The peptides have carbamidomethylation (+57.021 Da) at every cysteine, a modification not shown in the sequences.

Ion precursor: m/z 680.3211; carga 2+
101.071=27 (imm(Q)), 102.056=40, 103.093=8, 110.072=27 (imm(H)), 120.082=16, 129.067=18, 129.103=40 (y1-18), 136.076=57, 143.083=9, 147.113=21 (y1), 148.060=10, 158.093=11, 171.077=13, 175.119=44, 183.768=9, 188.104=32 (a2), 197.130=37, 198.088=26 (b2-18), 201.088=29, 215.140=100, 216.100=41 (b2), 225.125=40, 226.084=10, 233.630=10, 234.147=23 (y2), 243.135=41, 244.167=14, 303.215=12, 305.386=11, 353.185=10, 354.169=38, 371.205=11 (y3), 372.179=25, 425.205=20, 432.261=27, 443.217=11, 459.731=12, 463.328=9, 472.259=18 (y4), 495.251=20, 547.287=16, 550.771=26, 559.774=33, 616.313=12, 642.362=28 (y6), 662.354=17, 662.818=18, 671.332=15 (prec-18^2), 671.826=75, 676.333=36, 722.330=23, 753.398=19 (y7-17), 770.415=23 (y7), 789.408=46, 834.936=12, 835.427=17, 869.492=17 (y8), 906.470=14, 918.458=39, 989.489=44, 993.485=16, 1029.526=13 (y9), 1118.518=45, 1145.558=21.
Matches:
#1 NTDCVQGLTHSK (prob. 99%)
Formula: C54H90N18O21S | Monoisotopic mass: 1358.6249 Da | Precursor mass error: +2.0 ppm | Bonds covered: 9 of 11 | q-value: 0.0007 | Measured neutral mass: 1358.628 Da | Specificity: one end was not made by the enzyme | Order taken from the database: N1-T2, G7-L8

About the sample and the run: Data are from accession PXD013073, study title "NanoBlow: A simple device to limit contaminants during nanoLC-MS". Species of origin: Mus musculus. Experimental condition: material: brain tryptic digest; dose: 100 ng peptide injected. The protein sample was treated with trypsin for digestion. Mass spectrometer Q Exactive, fragmentation HCD.